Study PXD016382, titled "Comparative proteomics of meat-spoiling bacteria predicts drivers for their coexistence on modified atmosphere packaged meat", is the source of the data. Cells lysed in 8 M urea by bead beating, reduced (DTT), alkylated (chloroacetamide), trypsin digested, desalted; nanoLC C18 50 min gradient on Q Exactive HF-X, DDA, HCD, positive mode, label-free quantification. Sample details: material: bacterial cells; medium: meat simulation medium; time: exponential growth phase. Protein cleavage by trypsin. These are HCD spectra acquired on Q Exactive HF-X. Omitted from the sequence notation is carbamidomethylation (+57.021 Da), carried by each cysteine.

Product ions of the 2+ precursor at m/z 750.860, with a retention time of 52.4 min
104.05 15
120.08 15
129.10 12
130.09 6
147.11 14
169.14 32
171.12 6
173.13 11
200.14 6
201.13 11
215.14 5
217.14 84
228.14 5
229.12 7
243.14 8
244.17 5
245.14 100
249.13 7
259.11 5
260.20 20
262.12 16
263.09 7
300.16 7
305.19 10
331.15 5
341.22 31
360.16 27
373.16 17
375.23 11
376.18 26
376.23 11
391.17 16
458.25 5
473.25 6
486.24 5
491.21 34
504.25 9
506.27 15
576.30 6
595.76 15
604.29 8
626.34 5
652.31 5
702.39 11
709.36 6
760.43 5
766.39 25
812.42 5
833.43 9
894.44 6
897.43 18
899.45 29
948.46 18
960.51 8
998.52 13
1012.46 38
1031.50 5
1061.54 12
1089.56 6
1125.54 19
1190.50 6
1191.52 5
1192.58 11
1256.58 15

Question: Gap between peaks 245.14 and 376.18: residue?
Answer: The observed gap, 131.04, agrees with the residue mass of methionine (M), 131.04.

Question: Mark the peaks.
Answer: immonium M at 104.05 | y1-H2O at 129.10 | y1-NH3 at 130.09 | y1 at 147.11 | int(VA) at 171.12 | int(LD-CO) at 201.13 | a2 at 217.14 | int(VAG) at 228.14 | int(LD) at 229.12 | b2 at 245.14 | int(MM) at 263.09 | y3 at 305.19 | int(MLD) at 360.16 | b3 at 376.18 | y4 at 376.23 | int(MMLD) at 491.21 | a5 at 576.30 | b5 at 604.29 | y8-CH4SO at 702.39 | y7 at 709.36 | y8 at 766.39 | y9-CH4SO at 833.43 | y9 at 897.43 | y10-CH4SO at 948.46 | y10 at 1012.46 | y11-CH4SO at 1061.54 | y11 at 1125.54 | y12-CH4SO at 1192.58 | y12 at 1256.58

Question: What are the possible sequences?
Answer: LMMLDMGSM(ox)VAGTK (confidence 99%)
Likely also present: EFNLVSWNGNPPK [z=2] - y2 at 244.17 | y3 at 341.22 | b3 at 391.17 | b4 at 504.25 | y7 at 812.42 | y8 at 899.45 | y9 at 998.52